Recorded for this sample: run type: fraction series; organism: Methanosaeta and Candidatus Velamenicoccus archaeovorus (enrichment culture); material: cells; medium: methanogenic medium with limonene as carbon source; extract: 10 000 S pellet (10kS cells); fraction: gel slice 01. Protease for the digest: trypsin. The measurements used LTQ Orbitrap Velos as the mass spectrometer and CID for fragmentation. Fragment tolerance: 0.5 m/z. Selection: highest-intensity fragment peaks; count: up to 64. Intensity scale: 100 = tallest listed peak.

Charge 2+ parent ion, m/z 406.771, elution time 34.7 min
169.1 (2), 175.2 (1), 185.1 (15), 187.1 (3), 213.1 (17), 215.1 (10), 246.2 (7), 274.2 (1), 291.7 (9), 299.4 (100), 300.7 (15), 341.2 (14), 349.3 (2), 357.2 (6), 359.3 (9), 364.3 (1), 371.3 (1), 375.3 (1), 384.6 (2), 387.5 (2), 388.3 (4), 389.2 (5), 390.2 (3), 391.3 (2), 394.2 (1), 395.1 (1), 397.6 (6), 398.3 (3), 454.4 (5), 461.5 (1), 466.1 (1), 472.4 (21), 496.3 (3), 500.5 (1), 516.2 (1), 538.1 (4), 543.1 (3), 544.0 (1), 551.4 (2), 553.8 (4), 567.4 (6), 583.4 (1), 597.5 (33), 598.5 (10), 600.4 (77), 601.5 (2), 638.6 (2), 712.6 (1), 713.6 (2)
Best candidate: VIQILAR - 0.99
Elemental formula: C37H69N11O9 | Explained intensity: 44% | Bonds covered: 4 of 6 | Precursor neutral mass: 811.527 Da
Labelled peaks:
a2 185.1
b2 213.1
y2 246.2
y5++ 300.7
b3 341.2
y3 359.3
b4 454.4
y4 472.4
b5 567.4
y5 600.4
y5 iso1 601.5